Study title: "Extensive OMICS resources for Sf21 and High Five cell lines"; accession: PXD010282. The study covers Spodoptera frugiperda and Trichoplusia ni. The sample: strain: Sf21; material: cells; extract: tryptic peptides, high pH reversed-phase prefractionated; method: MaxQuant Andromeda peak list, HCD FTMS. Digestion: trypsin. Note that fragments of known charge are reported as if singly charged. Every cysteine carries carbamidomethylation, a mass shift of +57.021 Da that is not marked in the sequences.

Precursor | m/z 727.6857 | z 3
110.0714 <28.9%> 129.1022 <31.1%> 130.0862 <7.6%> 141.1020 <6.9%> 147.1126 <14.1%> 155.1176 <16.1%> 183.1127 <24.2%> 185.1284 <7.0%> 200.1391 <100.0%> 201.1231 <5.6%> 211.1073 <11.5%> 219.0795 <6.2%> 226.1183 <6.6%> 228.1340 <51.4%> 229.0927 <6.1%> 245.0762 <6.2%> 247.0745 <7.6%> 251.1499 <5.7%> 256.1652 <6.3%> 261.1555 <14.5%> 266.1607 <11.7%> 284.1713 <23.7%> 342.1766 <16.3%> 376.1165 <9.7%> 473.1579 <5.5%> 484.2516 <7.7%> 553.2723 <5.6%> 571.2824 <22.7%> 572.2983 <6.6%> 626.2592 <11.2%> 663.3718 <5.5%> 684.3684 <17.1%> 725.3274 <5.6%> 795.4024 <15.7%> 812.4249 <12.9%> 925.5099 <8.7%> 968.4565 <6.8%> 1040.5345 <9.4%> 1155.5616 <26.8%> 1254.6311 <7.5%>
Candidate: NLNIDENNVDDIQISAEHK
Conf.: near certain
Lower-ranked matches: none in contention
Modified residues: none
Monoisotopic mass: 2180.0346 Da
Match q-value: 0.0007
Measured neutral mass: 2180.035 Da
Residues the ladder does not order: N1-L2, I4-N8, A16-E17
Assigned peaks: y1 = 147.1126; y2 = 284.1713; y4 = 484.2516; y5 = 571.2824; y6 = 684.3684; y7 = 812.4249; y8 = 925.5099; y9 = 1040.5345; y10 = 1155.5616; y11 = 1254.6311; b2 = 228.1340; b3 = 342.1766; y1-H2O = 129.1022; y1-NH3 = 130.0862; y2-H2O = 266.1607; y7-NH3 = 795.4024; y17-H2O++ = 968.4565; b2-NH3 = 211.1073; a2 = 200.1391; IS-H2O internal = 183.1127; IS internal = 201.1231; NN internal = 229.0927; DE internal = 245.0762; imm. H = 110.0714